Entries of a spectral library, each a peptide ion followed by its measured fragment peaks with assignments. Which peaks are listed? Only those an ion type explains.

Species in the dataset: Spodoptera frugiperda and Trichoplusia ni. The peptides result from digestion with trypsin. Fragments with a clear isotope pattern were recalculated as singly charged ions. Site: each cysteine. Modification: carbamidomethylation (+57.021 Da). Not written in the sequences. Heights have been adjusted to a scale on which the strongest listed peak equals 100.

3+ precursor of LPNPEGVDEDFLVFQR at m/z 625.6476
120.081 38 imm. F
175.119 5 y1
211.144 3 b2
227.103 3 int PE
245.078 6 int DE
284.126 4 int PEG
303.178 9 y2
360.104 3 int DED
450.246 68 y3
549.315 100 y4
662.398 37 y5
707.372 18 b7
809.474 10 y6
822.395 5 b8
1066.469 60 b10
1213.546 27 b11
1326.618 4 b12
Estimated confidence: very strong

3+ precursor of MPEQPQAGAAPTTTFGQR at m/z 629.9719
171.112 6 int PT-CO
175.119 2 y1
199.108 4 int PT
226.118 4 int QP
227.102 1 int PE
297.155 1 int PQA
355.159 12 int PEQ
360.200 5 y3
371.191 1 int APTT
425.216 2 int QPQA
486.203 5 b4
496.252 1 int PQAGAA
507.265 8 y4
608.317 8 y5
709.363 24 y6
711.311 7 b6
782.347 13 b7
792.411 1 y7-H2O
810.410 25 y7
822.355 1 b8-NH3
839.369 23 b8
889.449 15 y8-H2O
893.377 1 b9-NH3
907.465 100 y8
910.404 20 b9
978.510 4 y9
981.443 13 b10
Estimated confidence: very strong

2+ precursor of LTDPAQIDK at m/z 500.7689
129.103 2 y1-H2O
130.087 1 y1-NH3
147.113 3 y1
185.092 1 int DP-CO
187.144 24 a2
189.087 1 int TD-CO
197.129 8 b2-H2O
200.103 1 int AQ
213.087 2 int DP
215.139 13 b2
217.082 2 int TD
262.140 4 y2
284.125 2 int DPA
297.156 12 int PAQ
312.156 9 b3-H2O
330.166 2 b3
357.175 1 int QID
375.224 7 y3
393.703 2 y7++
410.241 5 int PAQI
412.183 9 int DPAQ
485.272 2 y4-H2O
486.257 4 y4-NH3
503.282 7 y4
525.267 12 int PAQID
626.315 3 b6
653.359 3 y6-H2O
671.373 100 y6
768.389 2 y7-H2O
769.377 2 y7-NH3
786.400 44 y7
869.438 2 y8-H2O
887.448 32 y8
Estimated confidence: very strong